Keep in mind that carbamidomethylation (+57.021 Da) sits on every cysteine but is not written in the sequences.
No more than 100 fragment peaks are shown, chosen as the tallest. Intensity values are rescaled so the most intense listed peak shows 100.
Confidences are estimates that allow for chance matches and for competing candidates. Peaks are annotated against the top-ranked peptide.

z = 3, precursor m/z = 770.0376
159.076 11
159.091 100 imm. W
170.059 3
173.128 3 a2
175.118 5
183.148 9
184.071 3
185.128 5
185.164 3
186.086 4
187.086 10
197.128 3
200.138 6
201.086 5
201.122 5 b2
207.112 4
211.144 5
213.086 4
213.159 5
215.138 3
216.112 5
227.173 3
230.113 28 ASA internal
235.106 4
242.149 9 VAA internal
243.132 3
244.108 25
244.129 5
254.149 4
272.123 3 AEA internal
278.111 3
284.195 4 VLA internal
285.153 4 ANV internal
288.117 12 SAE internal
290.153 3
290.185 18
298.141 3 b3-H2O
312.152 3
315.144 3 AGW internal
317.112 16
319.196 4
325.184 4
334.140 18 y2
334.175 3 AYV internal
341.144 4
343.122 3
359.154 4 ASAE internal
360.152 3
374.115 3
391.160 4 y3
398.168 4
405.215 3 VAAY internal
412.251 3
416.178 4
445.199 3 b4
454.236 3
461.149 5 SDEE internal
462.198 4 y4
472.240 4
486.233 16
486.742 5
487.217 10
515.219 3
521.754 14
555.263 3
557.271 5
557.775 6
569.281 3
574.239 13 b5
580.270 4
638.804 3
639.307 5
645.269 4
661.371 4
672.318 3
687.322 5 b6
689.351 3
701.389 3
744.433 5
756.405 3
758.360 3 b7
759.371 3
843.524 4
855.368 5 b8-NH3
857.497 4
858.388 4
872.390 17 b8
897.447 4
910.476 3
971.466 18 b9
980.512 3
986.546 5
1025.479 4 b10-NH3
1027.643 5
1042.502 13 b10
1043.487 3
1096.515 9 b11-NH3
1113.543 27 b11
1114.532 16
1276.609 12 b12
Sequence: LSDEEIANVAAYVLASAEAGWE (prob. 99%)
PTMs: none; Monoisotopic mass: 2307.0907 Da; Error: +0.1 ppm; Backbone bonds with an ion: 13 of 21; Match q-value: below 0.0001; Order taken from the database: L1-S2, D3-E4, V13-E18, W21-E22

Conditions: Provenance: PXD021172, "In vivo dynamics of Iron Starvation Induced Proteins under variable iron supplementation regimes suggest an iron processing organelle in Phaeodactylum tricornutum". In terms of species, the sample is from Phaeodactylum tricornutum. Conditions of this sample: material: cells. Enzymatic digestion was performed using trypsin. Data were collected on Q Exactive Plus.